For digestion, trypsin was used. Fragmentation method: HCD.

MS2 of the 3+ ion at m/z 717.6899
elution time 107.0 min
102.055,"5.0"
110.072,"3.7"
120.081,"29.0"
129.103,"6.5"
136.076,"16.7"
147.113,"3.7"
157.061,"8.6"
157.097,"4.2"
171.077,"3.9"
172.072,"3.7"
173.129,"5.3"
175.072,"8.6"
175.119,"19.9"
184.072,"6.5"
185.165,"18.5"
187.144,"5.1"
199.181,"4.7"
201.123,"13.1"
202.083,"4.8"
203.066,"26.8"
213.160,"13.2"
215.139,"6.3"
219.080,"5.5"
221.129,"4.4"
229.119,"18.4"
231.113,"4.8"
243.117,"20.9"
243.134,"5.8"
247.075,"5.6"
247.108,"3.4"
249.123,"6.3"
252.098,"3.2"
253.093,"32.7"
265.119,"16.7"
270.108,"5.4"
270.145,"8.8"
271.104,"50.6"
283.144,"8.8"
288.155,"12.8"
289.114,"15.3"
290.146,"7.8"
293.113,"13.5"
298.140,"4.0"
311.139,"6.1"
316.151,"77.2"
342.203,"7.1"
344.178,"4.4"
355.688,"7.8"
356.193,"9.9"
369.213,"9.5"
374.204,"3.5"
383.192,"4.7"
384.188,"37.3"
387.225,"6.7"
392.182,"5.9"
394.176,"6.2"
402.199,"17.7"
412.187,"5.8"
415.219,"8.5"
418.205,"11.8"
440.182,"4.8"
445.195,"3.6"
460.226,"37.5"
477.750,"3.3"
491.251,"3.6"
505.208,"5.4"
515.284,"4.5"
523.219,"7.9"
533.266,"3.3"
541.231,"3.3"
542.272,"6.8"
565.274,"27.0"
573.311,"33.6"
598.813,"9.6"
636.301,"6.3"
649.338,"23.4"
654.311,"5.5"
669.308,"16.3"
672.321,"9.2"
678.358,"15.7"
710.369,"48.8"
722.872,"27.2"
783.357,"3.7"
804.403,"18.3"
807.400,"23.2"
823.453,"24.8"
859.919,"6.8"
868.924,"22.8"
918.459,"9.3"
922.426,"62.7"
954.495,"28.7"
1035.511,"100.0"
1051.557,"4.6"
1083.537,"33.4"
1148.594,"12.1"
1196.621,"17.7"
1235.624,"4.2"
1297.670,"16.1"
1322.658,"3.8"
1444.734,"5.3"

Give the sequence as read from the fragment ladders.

The neutral mass of the precursor (m/z 717.6899, 3+) is 2150.048 Da.

For the y series, read from the C-terminus and start from water plus a proton (19.018):
y1 175.119: +156.101 = R
y ion 460.226: +285.107 = residues not identified by this step
y ion 573.311: +113.085 = L/I
y ion 710.369: +137.058 = H
y ion 823.453: +113.084 = L/I
y ion 954.495: +131.042 = M
y ion 1083.537: +129.042 = E
y ion 1196.621: +113.084 = L/I
y ion 1297.670: +101.049 = T
y ion 1444.734: +147.064 = F
From the end of the y ladder to the whole peptide (MH+): 706.32 = residues not identified by this step

Series: b; read from: N-terminus; start: a proton (1.007):
b2 203.066: +202.059 = possibly A + M, or D + S
b3 316.151: +113.085 = L/I
b4 415.219: +99.068 = V

b 415.219 plus y 1444.734 differs from the neutral mass plus two protons by 292.11 = possibly E + Y

These steps get as far as <202.059>LV<292.11>FTLEMLHL<285.107>R, leaving the gaps open. Leu and Ile weigh the same, so both are written L.

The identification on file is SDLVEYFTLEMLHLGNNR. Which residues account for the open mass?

202.059 Da is SD, whose residues add up to 202.059.
292.11 Da is EY, whose residues add up to 292.106.
285.107 Da is GNN, whose residues add up to 285.107.
The whole peptide comes to 2150.047 Da, against 2150.048 measured.

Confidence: high, 99%
Fragment matches: 316.151 (b3) | 710.369 (y6) | 460.226 (y4) | 573.311 (y5) | 1083.537 (y9) | 120.081 (imm. F) | 954.495 (y8) | 722.872 (y12^2) | 203.066 (b2) | 823.453 (y7) | 649.338 (y11^2) | 868.924 (y14^2) | 175.119 (y1) | 185.165 (LV-CO internal) | 229.119 (DL internal) | 804.403 (y13^2) | 1196.621 (y10) | 136.076 (imm. Y) | 265.119 (EY-CO internal) | 1297.670 (y11) | 293.113 (EY internal) | 213.160 (LV internal) | 201.123 (DL-CO internal) | 288.155 (a3) | 598.813 (y10^2) | 918.459 (y15^2) | 283.144 (YF-CO internal) | 175.072 (a2) | 415.219 (b4) | 355.688 (y6^2) | 342.203 (LVE internal) | 542.272 (y9^2) | 859.919 (y14-H2O^2) | 387.225 (a4) | 215.139 (TL internal) | 249.123 (FT internal) | 394.176 (YFT-H2O internal) | 311.139 (YF internal) | 392.182 (VEY internal) | 243.134 (LE internal) | 412.187 (YFT internal) | 1444.734 (y12) | 187.144 (TL-CO internal) | 102.055 (imm. E) | 231.113 (FT-H2O internal) | 440.182 (EYF internal) | 221.129 (FT-CO internal) | 298.140 (b3-H2O) | 172.072 (GN internal) | 110.072 (imm. H) | 491.251 (FTLE internal) | 533.266 (y9-H2O^2) | 477.750 (y8^2) | 541.231 (EYFT internal)